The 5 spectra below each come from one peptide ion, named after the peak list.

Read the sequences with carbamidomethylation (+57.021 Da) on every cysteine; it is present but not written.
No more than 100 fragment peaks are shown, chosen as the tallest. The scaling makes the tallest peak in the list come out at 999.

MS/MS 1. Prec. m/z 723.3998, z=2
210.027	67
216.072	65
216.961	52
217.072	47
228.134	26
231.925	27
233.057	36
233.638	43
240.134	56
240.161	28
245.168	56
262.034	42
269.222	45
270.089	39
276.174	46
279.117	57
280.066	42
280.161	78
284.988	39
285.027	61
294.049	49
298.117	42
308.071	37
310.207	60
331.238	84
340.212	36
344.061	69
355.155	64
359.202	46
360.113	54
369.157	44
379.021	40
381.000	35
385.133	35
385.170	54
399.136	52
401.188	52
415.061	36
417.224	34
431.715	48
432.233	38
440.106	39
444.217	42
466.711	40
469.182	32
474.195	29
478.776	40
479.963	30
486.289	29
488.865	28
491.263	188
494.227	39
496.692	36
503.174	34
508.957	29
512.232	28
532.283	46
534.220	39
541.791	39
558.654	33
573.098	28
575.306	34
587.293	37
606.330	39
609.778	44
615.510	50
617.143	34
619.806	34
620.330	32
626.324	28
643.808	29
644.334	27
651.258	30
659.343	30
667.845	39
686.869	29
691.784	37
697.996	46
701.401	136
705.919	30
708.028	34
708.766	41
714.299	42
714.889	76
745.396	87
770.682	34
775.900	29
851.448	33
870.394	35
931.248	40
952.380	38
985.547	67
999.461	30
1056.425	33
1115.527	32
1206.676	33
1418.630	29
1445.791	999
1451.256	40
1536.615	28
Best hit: KQGFGNLPICIAK
Match probability: 0.90
Peaks accounted for: 240.134 = b2-NH3, 331.238 = y3, 444.217 = b4-NH3, 491.263 = y4, 659.343 = y12++, 701.401 = y6, 714.889 = precursor-NH3++, 745.396 = b7, 985.547 = y9, 1445.791 = precursor

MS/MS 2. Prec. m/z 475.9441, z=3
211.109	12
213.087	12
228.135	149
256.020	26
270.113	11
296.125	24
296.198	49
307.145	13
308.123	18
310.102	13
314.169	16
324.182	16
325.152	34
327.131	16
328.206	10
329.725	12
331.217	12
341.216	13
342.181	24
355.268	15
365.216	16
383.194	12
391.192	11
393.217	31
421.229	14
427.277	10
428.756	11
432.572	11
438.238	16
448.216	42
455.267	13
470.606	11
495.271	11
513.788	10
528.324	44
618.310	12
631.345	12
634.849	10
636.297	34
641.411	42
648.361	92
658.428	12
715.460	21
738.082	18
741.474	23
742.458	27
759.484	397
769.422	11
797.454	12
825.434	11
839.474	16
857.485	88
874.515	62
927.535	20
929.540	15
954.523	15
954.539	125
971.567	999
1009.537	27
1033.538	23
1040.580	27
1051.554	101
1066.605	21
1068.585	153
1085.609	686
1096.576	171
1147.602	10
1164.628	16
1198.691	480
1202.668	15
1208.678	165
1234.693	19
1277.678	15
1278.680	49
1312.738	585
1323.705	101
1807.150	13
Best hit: LNINPDTITIRR
Match probability: 0.99
Peaks accounted for: 211.109 = b2-NH3, 213.087 = internal PD, 228.135 = b2, 327.131 = internal NPD, 329.725 = y5++, 331.217 = y2, 341.216 = b3, 427.277 = y3-NH3, 428.756 = y7-H2O++, 438.238 = b4-NH3, 455.267 = b4, 528.324 = y4-NH3, 641.411 = y5-NH3, 648.361 = y11-NH3++, 658.428 = y5, 741.474 = y6-H2O, 742.458 = y6-NH3, 759.484 = y6, 857.485 = y7-NH3, 874.515 = y7, 954.539 = y8-NH3, 971.567 = y8, 1068.585 = y9-NH3, 1085.609 = y9, 1198.691 = y10, 1234.693 = b11-NH3, 1312.738 = y11

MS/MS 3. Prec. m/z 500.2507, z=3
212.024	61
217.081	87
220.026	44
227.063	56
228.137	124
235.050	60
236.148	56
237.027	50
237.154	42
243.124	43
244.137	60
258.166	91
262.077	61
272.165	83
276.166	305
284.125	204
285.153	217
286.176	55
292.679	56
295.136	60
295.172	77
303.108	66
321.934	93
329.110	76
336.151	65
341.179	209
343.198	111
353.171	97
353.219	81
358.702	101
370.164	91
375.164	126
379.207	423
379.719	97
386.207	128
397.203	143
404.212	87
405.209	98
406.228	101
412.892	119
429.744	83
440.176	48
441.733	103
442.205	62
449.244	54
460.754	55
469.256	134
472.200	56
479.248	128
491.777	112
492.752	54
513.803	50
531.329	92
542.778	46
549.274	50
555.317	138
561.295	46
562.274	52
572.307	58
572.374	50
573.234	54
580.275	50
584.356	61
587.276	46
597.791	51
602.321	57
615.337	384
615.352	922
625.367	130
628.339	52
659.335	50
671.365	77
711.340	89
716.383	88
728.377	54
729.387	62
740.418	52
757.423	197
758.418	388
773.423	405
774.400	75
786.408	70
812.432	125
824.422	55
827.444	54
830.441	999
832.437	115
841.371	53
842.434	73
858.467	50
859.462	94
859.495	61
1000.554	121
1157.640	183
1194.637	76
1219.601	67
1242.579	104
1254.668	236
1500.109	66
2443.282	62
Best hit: EDPDALTPEEVKR
Match probability: 0.90
Peaks accounted for: 217.081 = a2, 227.063 = b2-H2O, 379.207 = y6++, 429.744 = y7++, 531.329 = y4, 757.423 = y6, 858.467 = y7, 1254.668 = y11

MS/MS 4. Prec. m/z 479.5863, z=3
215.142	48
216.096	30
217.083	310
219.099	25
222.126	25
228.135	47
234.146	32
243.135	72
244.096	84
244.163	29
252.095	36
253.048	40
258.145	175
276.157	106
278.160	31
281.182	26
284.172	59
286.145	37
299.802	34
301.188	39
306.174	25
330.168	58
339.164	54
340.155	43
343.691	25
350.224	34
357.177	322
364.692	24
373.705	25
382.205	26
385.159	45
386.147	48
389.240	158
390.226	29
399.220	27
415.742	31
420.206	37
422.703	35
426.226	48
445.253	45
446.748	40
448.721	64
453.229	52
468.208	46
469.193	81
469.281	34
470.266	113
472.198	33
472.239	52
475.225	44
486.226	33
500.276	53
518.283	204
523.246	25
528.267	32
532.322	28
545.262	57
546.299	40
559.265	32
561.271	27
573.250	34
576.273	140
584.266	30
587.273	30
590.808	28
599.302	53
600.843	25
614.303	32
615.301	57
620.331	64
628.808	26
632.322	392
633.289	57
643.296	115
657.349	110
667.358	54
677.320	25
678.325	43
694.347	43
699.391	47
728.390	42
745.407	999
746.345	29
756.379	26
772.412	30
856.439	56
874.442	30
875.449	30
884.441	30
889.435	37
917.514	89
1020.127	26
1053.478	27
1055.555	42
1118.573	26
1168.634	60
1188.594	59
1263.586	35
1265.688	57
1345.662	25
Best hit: GNPIIVHCSAGVGR
Match probability: 0.90
Peaks accounted for: 252.095 = b3-NH3, 382.205 = b4, 528.267 = y10++, 545.262 = b11-NH3++, 546.299 = y6, 1055.555 = y10, 1168.634 = y11, 1188.594 = b12-NH3, 1265.688 = y12

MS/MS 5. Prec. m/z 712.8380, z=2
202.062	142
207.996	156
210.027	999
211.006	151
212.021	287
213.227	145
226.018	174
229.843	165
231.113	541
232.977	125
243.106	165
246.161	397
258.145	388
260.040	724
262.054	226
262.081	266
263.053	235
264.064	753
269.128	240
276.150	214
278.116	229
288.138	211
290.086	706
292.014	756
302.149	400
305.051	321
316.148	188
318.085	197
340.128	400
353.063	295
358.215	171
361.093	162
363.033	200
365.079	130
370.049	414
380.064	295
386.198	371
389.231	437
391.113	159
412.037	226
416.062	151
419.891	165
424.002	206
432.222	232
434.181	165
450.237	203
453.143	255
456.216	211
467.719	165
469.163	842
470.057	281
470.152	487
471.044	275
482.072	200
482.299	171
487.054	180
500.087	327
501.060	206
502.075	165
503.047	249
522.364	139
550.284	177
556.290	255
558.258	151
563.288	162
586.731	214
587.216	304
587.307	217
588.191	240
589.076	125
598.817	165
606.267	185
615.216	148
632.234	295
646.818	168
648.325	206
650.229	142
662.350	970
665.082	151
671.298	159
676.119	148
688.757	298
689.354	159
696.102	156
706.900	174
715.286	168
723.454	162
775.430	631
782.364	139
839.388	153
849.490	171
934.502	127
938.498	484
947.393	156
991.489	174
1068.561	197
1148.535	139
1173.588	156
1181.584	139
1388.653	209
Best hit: ENNEYISWLEK
Match probability: 0.99
Peaks accounted for: 258.145 = y2-H2O, 276.150 = y2, 340.128 = b3-H2O, 469.163 = b4-H2O, 470.152 = b4-NH3, 632.234 = b5-H2O, 648.325 = y10++, 650.229 = b5, 662.350 = y5, 775.430 = y6, 938.498 = y7, 1181.584 = y9

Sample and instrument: Sample: Saccharomyces cerevisiae. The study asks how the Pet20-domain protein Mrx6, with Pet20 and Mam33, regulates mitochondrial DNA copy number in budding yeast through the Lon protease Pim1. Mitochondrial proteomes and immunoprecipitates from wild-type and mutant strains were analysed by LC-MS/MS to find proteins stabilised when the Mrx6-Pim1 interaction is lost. Proteolysis: trypsin. The mass spectrometer used for acquisition was impact II. Multiply charged fragments may be listed at their singly charged m/z, since the data were charge-deconvoluted.